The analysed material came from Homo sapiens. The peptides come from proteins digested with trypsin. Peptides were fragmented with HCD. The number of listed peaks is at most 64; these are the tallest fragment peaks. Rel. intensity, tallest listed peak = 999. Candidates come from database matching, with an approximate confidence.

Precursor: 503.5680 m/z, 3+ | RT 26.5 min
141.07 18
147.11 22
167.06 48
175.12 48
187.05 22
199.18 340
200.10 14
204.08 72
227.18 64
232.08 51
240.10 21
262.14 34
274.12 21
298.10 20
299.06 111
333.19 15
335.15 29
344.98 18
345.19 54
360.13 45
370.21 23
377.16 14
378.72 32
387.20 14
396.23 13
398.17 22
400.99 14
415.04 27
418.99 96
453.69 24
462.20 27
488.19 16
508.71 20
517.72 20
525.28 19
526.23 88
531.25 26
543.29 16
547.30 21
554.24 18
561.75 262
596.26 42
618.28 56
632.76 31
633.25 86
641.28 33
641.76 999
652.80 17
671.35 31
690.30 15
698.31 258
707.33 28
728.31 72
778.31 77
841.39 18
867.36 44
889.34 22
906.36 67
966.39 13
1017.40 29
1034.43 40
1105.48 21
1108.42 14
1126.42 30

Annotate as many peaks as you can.
- 175.12: y1
- 335.15: y2
- 398.17: y6++
- 462.20: y7++
- 526.23: y8++
- 561.75: y9++
- 641.76: y10++
- 698.31: y11++
- 227.18: b2
- 387.20: b3
- 531.25: y4-NH3
- 618.28: y5-NH3
- 778.31: y6-NH3
- 906.36: y7-NH3
- 453.69: y7-NH3++
- 1034.43: y8-NH3
- 517.72: y8-NH3++
- 632.76: y10-H2O++
- 633.25: y10-NH3++
- 199.18: a2
- 200.10: internal-AQ
- 204.08: internal-C(cam)A-CO
- 232.08: internal-C(cam)A
- 274.12: internal-IC(cam)
- 360.13: internal-C(cam)AQ
- 488.19: internal-C(cam)AQQ

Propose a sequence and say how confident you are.
IIC(cam)AQQC(cam)SGRC(cam)R (prob. 99%)

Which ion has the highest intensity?
The ion y10++ gives the peak at m/z 641.76; it corresponds to the last 10 residues (CAQQCSGRCR), charge 2+.

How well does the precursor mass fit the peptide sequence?
With a calculated m/z of 503.5675, the error comes to +1.0 ppm.